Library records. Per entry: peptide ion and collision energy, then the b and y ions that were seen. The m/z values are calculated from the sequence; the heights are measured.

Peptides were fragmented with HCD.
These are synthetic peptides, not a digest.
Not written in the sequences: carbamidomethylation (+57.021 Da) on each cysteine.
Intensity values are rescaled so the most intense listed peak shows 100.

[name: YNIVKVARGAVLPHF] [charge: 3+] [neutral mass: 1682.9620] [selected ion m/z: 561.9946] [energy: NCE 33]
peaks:
(166.086, 54%) [y1]
(278.114, 100%) [b2]
(303.145, 24%) [y2]
(391.198, 24%) [b3]
(400.198, 57%) [y3]
(484.277, 7%) [y9^2]
(490.266, 7%) [b4]
(513.282, 12%) [y4]
(533.811, 15%) [y10^2]
(586.351, 26%) [b11^2]
(597.859, 38%) [y11^2]
(642.893, 42%) [b12^2]
(647.393, 68%) [y12^2]
(691.419, 9%) [b13^2]
(703.935, 50%) [y13^2]
(760.957, 18%) [y14^2]

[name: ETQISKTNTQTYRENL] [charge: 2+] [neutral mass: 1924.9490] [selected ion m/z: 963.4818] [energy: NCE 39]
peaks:
(231.098, 12%) [b2]
(359.156, 57%) [b3]
(472.240, 6%) [b4]
(531.289, 24%) [y4]
(684.349, 6%) [y11^2]
(694.352, 21%) [y5]
(795.400, 25%) [y6]
(923.458, 22%) [y7]
(1024.506, 31%) [y8]
(1138.549, 51%) [y9]
(1239.596, 100%) [y10]
(1367.691, 36%) [y11]
(1454.723, 97%) [y12]
(1567.807, 26%) [y13]

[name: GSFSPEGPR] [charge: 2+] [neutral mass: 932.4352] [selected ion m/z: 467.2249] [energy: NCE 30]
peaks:
(145.061, 8%) [b2]
(175.119, 1%) [y1]
(272.172, 1%) [y2]
(278.148, 40%) [y5^2]
(292.129, 5%) [b3]
(321.664, 7%) [y6^2]
(329.193, 18%) [y3]
(379.161, 6%) [b4]
(555.289, 100%) [y5]
(642.321, 58%) [y6]
(789.389, 19%) [y7]

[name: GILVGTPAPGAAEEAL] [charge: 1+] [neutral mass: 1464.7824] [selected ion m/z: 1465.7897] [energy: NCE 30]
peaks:
(284.197, 9%) [b3]
(383.265, 2%) [b4]
(541.334, 4%) [b6]
(709.424, 3%) [b8]
(757.373, 100%) [y8]
(828.410, 3%) [y9]
(925.463, 40%) [y10]
(1005.573, 1%) [b12]
(1026.510, 3%) [y11]
(1083.532, 2%) [y12]

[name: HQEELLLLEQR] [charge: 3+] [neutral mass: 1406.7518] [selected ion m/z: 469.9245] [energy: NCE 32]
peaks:
(175.119, 14%) [y1]
(262.609, 1%) [b4^2]
(266.125, 18%) [b2]
(273.156, 4%) [y4^2]
(303.178, 40%) [y2]
(329.698, 1%) [y5^2]
(395.167, 8%) [b3]
(432.220, 53%) [y3]
(524.210, 44%) [b4]
(545.304, 100%) [y4]
(637.294, 81%) [b5]
(658.388, 72%) [y5]
(750.378, 49%) [b6]
(771.472, 10%) [y6]
(863.462, 11%) [b7]

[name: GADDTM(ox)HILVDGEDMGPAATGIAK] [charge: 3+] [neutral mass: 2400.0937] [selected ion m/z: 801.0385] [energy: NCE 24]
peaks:
(129.066, 3%) [b2]
(147.113, 5%) [y1]
(218.150, 9%) [y2]
(244.093, 5%) [b3]
(331.234, 2%) [y3]
(359.120, 2%) [b4]
(364.719, 37%) [y8^2]
(388.255, 5%) [y4]
(393.229, 11%) [y9^2]
(429.177, 2%) [b8^2]
(458.750, 4%) [y10^2]
(460.167, 2%) [b5]
(485.719, 7%) [b9^2]
(489.303, 11%) [y5]
(516.263, 2%) [y11^2]
(535.253, 6%) [b10^2]
(560.340, 11%) [y6]
(592.766, 10%) [b11^2]
(621.277, 4%) [b12^2]
(631.377, 9%) [y7]
(666.809, 3%) [y14^2]
(685.798, 7%) [b13^2]
(716.343, 4%) [y15^2]
(728.430, 75%) [y8]
(743.312, 32%) [b14^2]
(785.452, 100%) [y9]
(808.832, 9%) [b15^2]
(837.343, 12%) [b16^2]
(857.346, 11%) [b8]
(916.492, 21%) [y10]
(970.430, 25%) [b9]
(1021.998, 2%) [y20^2]
(1031.519, 21%) [y11]
(1069.498, 30%) [b10]
(1079.511, 2%) [y21^2]
(1092.483, 1%) [b22^2]
(1128.001, 2%) [b23^2]
(1137.025, 2%) [y22^2]
(1160.562, 2%) [y12]
(1184.525, 9%) [b11]
(1217.583, 4%) [y13]
(1241.547, 6%) [b12]
(1332.610, 8%) [y14]
(1370.589, 5%) [b13]
(1431.678, 2%) [y15]
(1485.616, 7%) [b14]
(1616.657, 5%) [b15]
(1673.678, 5%) [b16]

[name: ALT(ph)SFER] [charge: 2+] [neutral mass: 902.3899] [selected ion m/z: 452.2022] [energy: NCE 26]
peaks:
(175.119, 25%) [y1]
(185.128, 68%) [b2]
(269.635, 4%) [y4^2]
(304.162, 16%) [y2]
(366.142, 14%) [b3]
(416.684, 18%) [y6^2]
(451.230, 51%) [y3]
(538.262, 100%) [y4]
(719.276, 29%) [y5]
(832.360, 2%) [y6]